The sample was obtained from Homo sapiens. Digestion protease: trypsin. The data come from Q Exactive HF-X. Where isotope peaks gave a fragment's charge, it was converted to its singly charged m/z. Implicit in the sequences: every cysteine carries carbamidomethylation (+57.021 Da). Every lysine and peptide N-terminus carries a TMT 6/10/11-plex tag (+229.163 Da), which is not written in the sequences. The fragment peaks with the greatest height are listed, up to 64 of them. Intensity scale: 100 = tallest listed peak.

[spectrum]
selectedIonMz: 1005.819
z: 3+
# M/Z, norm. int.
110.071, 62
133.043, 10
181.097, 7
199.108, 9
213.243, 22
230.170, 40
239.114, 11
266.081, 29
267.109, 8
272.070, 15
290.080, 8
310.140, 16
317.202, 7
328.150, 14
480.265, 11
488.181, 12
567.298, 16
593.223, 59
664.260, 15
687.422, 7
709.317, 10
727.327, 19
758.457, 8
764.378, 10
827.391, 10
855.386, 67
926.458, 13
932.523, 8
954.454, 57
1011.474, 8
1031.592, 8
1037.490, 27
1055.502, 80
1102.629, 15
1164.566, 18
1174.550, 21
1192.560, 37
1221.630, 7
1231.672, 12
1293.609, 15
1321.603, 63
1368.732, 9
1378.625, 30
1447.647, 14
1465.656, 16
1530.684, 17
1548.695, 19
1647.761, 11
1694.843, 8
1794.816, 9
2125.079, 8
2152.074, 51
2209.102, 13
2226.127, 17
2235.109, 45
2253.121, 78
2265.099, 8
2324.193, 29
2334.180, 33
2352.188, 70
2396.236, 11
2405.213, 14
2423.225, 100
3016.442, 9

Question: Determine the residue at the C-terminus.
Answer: S, that is, serine.

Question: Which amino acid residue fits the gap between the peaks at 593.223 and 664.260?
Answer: Between the peaks lies a gap of 71.037, matching alanine (A), for which the residue mass is 71.037.

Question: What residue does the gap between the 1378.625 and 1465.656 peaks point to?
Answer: It works out to 87.031, which fits serine (S) (residue mass 87.032).

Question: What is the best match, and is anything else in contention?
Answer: SYSCQVTHEGSTVEKTVAPTECS (0.99)

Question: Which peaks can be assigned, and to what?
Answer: 110.071 -> immonium H; 133.043 -> immonium C(cam); 181.097 -> internal PT-H2O; 199.108 -> internal PT; 230.170 -> cleaved tag; 239.114 -> internal TH; 266.081 -> y2; 267.109 -> internal HE; 272.070 -> internal EC-H2O; 290.080 -> internal EC; 310.140 -> internal PTE-H2O; 317.202 -> b1; 328.150 -> internal PTE; 480.265 -> b2; 488.181 -> internal PTEC; 567.298 -> b3; 593.223 -> y5; 664.260 -> y6; 687.422 -> internal TVEK; 709.317 -> b4-H2O; 727.327 -> b4; 827.391 -> a5; 855.386 -> b5; 926.458 -> a6; 954.454 -> b6; 1037.490 -> b7-H2O; 1055.502 -> b7; 1164.566 -> a8; 1174.550 -> b8-H2O; 1192.560 -> b8; 1221.630 -> y9; 1293.609 -> a9; 1321.603 -> b9; 1378.625 -> b10; 1447.647 -> b11-H2O; 1465.656 -> b11; 1548.695 -> b12-H2O; 1647.761 -> b13-H2O; 1694.843 -> y14; 1794.816 -> b14; 2152.074 -> b15; 2235.109 -> b16-H2O; 2253.121 -> b16; 2324.193 -> a17; 2334.180 -> b17-H2O; 2352.188 -> b17; 2405.213 -> b18-H2O; 2423.225 -> b18

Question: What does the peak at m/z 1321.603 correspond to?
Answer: The ion observed at m/z 1321.603 is b9. It represents the first 9 residues (SYSCQVTHE), charge 1+.

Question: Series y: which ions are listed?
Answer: y2, y5, y6, y9 and y14.

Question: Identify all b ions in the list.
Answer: b1, b2, b3, b4, b5, b6, b7, b8, b9, b10, b11, b14, b15, b16, b17 and b18.